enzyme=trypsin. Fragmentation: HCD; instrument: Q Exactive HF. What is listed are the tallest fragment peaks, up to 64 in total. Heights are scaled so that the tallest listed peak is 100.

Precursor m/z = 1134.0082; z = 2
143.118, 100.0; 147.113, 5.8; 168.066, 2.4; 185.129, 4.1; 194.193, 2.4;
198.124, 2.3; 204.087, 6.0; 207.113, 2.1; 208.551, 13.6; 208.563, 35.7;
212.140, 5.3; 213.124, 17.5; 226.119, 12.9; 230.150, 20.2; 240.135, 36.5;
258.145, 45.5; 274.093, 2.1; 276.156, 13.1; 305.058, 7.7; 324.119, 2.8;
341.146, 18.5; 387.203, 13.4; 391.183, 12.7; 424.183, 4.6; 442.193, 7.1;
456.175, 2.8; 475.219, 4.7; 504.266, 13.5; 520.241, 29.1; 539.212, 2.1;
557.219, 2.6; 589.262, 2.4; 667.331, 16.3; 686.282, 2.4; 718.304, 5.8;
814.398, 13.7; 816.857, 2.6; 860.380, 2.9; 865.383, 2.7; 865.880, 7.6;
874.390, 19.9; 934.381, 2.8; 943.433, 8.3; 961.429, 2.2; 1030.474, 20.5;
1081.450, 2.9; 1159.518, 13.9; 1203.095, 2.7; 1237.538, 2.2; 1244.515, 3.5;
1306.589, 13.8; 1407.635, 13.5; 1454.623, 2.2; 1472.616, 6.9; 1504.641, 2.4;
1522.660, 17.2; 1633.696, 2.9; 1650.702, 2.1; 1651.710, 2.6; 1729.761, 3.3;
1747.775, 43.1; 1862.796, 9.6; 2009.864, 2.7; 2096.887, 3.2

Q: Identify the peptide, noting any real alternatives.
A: (cam)-ISFDPQDTFESEFYLDEK (strong, 85%)

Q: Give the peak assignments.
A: 143.118 a1 | 147.113 y1 | 198.124 PQ-CO internal | 226.119 PQ internal | 230.150 a2 | 240.135 b2-H2O | 258.145 b2 | 276.156 y2 | 341.146 DPQ internal | 387.203 b3-H2O | 391.183 y3 | 442.193 PQDT internal | 456.175 DPQD internal | 504.266 y4 | 520.241 b4 | 589.262 PQDTF internal | 667.331 y5 | 718.304 PQDTFE internal | 814.398 y6 | 816.857 y13-H2O++ | 860.380 b7 | 865.383 y14-H2O++ | 865.880 y14-NH3++ | 874.390 y14++ | 943.433 y7 | 961.429 b8 | 1030.474 y8 | 1159.518 y9 | 1237.538 b10 | 1306.589 y10 | 1407.635 y11 | 1504.641 y12-H2O | 1522.660 y12 | 1633.696 y13-NH3 | 1729.761 y14-H2O | 1747.775 y14 | 1862.796 y15 | 2009.864 y16 | 2096.887 y17

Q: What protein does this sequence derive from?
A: Serine protease inhibitor A3K (Serpina3k, P07759), residues 218 to 235; it is shared, with other genes numbering 1.